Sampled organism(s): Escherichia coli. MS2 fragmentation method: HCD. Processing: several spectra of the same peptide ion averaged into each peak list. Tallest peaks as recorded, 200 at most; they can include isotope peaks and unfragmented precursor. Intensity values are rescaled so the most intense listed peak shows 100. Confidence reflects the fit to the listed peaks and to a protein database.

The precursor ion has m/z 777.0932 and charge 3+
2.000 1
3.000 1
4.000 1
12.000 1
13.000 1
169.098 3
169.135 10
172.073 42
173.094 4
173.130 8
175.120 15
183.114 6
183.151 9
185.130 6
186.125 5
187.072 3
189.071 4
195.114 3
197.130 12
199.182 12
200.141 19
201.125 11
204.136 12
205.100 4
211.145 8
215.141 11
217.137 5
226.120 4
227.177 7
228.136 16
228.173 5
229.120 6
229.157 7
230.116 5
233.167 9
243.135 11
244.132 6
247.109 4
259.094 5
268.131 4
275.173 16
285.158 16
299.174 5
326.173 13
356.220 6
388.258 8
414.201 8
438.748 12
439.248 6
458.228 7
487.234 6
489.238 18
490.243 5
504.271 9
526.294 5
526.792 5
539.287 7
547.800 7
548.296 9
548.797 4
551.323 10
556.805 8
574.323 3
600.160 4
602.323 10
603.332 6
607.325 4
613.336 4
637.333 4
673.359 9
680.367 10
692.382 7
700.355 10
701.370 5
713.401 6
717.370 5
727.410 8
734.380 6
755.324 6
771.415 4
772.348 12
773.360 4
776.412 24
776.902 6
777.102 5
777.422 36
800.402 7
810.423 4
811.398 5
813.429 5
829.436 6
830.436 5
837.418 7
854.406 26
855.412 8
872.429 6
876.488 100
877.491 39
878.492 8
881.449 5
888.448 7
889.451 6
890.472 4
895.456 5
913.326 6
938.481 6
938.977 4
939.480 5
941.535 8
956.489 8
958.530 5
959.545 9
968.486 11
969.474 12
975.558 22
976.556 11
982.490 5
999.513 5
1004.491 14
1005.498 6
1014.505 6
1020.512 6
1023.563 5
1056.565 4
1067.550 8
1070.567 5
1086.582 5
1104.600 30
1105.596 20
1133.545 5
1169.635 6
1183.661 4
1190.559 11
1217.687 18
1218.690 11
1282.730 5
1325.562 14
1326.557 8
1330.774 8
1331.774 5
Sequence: [Carbamyl]-QLEKDDVKLIEVPVEYIAGK, 99%
Calculated monoisotopic mass: 2328.2577 Da; Protein: DNA-directed RNA polymerase subunit beta (rpoB, P0A8V2); Residues: 276-295; Residues whose order the peaks leave open: K4-D6, V7-K8, P13-V14, G19-K20
Explained peaks: y2 +GK (204.136); y3 +A (275.173); y4 +I (388.258); y5 +Y (551.323); y6 +E (680.367); y8 +PV (876.488); y8²⁺ (438.748); y9 +V (975.558); y10 +E (1104.600); y11 +I (1217.687); y12 +L (1330.774); b1 +[Carbamyl]-Q (172.073); b2 +L (285.158); b3 +E (414.201); b6 +KDD (772.348); b8 +VK (999.513); b9²⁺ +L (556.805); b12²⁺ +IEV (727.410); y2-H2O (186.125); y10-H2O (1086.582); b2-NH3 (268.131); b6-NH3 (755.324); b8-NH3 (982.490); b9-H2O²⁺ (547.800); b9-NH3²⁺ (548.296); precursor³⁺ (777.102); internal VP-CO (169.135); internal IA (185.130); internal VP (197.130); internal LI-CO (199.182); internal EV-CO (201.125); internal LE-CO (215.141); internal LI (227.177); internal VK (228.173); internal EV (229.120); internal LE (243.135); internal KD (244.132); internal EVP (326.173); internal LIE (356.220); internal KDDV (458.228); internal PVEY (489.238); internal PVEYI (602.323); internal PVEYIA (673.359); y8²⁺ 13C (439.248); internal PVEY 13C (490.243); b9-NH3²⁺ 13C (548.797); internal PVEYI 13C (603.332); b6 13C (773.360); y8 13C (877.491); y8 13C2 (878.492); y9 13C (976.556); y10 13C (1105.596); y11 13C (1218.690); y12 13C (1331.774)